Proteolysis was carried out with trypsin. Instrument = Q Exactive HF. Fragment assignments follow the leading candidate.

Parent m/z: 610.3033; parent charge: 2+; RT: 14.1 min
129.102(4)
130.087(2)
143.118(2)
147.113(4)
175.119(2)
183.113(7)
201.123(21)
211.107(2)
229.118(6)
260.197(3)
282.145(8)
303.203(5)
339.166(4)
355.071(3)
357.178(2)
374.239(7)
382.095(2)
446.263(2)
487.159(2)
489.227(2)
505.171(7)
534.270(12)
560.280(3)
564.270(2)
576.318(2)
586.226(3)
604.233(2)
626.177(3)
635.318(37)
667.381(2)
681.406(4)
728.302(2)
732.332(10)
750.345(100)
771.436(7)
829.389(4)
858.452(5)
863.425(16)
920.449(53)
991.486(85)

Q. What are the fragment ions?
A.
| m/z | ion |
|---|---|
| 147.113 | y(1) +K |
| 303.203 | y(3) +GV |
| 374.239 | y(4) +A |
| 534.270 | y(5) +C[Carbamidomethyl] |
| 635.318 | y(6) +T |
| 750.345 | y(7) +D |
| 863.425 | y(8) +I |
| 920.449 | y(9) +G |
| 991.486 | y(10) +A |
| 229.118 | b(2) +EV |
| 357.178 | b(4) +AG |
| 129.102 | y(1)-H2O |
| 130.087 | y(1)-NH3 |
| 732.332 | y(7)-H2O |
| 211.107 | b(2)-H2O |
| 282.145 | b(3)-H2O |
| 339.166 | b(4)-H2O |
| 201.123 | a(2) |

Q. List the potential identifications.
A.
* EVAGIDTC[Carbamidomethyl]AGVK - near certain

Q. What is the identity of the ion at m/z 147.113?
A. m/z 147.113: y(1), the last residue (K), charge 1+.